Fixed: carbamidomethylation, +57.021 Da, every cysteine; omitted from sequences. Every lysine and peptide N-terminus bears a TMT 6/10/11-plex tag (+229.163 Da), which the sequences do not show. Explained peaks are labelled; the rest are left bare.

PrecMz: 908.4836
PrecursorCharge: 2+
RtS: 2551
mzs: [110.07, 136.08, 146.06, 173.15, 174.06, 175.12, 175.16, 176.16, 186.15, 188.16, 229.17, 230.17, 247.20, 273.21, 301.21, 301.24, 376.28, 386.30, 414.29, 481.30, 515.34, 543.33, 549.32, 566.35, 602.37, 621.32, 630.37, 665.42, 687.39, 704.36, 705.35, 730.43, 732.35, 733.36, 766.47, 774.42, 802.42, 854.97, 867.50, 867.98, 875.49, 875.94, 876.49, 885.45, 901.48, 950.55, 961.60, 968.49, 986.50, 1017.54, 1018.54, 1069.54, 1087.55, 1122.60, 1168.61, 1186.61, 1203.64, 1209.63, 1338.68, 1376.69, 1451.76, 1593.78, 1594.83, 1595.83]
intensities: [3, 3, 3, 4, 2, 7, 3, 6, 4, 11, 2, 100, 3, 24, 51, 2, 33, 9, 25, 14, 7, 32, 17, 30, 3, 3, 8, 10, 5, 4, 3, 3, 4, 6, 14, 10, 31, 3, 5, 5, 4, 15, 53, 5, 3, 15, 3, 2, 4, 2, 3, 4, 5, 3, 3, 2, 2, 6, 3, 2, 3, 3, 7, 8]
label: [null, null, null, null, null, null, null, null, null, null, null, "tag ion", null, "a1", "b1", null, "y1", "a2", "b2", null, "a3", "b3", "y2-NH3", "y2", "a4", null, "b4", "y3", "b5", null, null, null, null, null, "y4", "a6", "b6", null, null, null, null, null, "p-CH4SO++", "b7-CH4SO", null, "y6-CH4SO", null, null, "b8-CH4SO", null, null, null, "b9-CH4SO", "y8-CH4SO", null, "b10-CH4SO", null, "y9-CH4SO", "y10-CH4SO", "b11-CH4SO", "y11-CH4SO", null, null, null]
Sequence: ALESGDM(ox)TTVW(kyn)K
Posterior probability: 90%
Molecular formula: C73[13C]8H132N16[15N]2O26S
Calculated monoisotopic mass: 1814.9490 Da
Mass error: +2.0 ppm
Cleavages seen: 10 of 11
Source protein: Ras GTPase-activating-like protein IQGAP1 (Iqgap1, Q9JKF1)
Species: Mus musculus
Order not shown by the fragments: M7-T8

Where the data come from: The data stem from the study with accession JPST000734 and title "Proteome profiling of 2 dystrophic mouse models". The biological source of the sample is Mus musculus. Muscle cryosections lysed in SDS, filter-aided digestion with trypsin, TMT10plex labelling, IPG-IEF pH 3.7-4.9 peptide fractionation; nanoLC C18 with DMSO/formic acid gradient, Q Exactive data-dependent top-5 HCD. Sample details: strain: C57BL/6 background; material: tibialis anterior muscle; health: mixed: healthy and Duchenne muscular dystrophy models; time: 16 weeks of age; multiplexed genotypes: wild type, mdx, mdx52 (3 mice each); fraction: IEF fraction 35. Proteins were proteolysed with trypsin. Spectra were acquired by HCD fragmentation; the instrument was Q Exactive.